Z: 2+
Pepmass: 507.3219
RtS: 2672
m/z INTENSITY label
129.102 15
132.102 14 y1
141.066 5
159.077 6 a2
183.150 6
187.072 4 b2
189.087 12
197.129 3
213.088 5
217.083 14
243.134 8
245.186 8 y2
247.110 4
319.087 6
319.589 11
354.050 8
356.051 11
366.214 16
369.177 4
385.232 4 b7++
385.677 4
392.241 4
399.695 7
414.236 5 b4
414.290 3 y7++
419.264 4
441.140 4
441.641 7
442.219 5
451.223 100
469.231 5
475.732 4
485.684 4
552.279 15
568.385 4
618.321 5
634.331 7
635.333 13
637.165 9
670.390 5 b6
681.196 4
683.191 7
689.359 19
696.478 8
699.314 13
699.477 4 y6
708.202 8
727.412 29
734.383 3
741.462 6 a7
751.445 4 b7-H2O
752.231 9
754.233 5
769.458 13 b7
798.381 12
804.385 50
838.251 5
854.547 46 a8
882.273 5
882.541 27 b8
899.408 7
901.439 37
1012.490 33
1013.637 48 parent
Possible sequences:
#1 GEKVKQVLL, high, 90%
Modified residues: none | Molecular formula: C46H84N12O13 | Precursor error: +1.1 ppm | Cleavages seen: 6 of 8 | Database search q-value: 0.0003
Further peaks fit a co-eluting peptide: SEVM(+15.99)GEPHL (2+), giving 217.083 -> b2; 366.214 -> y3; 552.279 -> y5; 699.314 -> y6; 798.381 -> y7

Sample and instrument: In terms of species, the sample is from Homo sapiens. Sample details: material: primary tumor tissue (large intestine); clinical group: colorectal adenocarcinoma; extract: HLA class I peptides (W6/32 immunoprecipitation). Peptides analyzed as is, no protease digest. The measurements were made on Orbitrap Ascend.